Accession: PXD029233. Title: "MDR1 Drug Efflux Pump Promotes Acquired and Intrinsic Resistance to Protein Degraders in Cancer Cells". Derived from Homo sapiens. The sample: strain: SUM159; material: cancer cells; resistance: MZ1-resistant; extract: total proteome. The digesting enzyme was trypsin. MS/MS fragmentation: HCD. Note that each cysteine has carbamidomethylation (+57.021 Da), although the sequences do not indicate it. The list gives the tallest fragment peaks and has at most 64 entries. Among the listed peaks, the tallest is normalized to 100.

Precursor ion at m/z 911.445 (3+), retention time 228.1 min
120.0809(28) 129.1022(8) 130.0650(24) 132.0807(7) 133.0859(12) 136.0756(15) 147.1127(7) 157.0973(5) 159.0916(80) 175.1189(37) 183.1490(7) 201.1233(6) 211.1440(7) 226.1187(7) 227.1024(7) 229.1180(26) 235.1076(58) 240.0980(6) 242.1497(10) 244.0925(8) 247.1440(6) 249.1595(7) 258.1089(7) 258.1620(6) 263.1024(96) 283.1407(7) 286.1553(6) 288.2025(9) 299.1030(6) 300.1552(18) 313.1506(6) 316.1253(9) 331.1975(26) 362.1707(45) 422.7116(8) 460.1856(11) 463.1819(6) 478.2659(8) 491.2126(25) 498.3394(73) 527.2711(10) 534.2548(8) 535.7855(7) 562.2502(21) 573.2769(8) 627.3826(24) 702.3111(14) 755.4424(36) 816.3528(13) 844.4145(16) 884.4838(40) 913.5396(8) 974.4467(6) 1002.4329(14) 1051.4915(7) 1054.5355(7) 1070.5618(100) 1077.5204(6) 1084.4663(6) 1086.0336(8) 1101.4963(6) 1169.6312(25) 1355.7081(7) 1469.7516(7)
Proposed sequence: DFVEAPSQM[+15.9949]LENWVWEQEPLLR, 99%
PTMs: oxidation on M9
Theoretical neutral mass: 2731.2952 Da
Matched intensity: 77%
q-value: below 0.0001
Assigned peaks: [(175.1189, "y1"), (288.2025, "y2"), (498.3394, "y4"), (627.3826, "y5"), (755.4424, "y6"), (884.4838, "y7"), (1070.5618, "y8"), (535.7855, "y8 2+"), (1169.6312, "y9"), (1355.7081, "y10"), (1469.7516, "y11"), (1086.0336, "y17 2+"), (263.1024, "b2"), (362.1707, "b3"), (491.2126, "b4"), (562.2502, "b5"), (527.2711, "y8-NH3 2+"), (1077.5204, "y17-NH3 2+"), (235.1076, "a2"), (534.2548, "a5"), (183.1490, "PL-CO internal"), (201.1233, "VE-CO internal"), (211.1440, "PL internal"), (227.1024, "EP internal"), (229.1180, "VE internal"), (240.0980, "EQ-H2O internal"), (244.0925, "EN internal"), (247.1440, "FV internal"), (258.1089, "EQ internal"), (258.1620, "WV-CO internal"), (286.1553, "WV internal"), (300.1552, "VEA internal"), (313.1506, "PSQ internal"), (460.1856, "PSQM[+15.9949] internal"), (702.3111, "PSQM[+15.9949]LE internal"), (120.0809, "F immonium"), (159.0916, "W immonium")]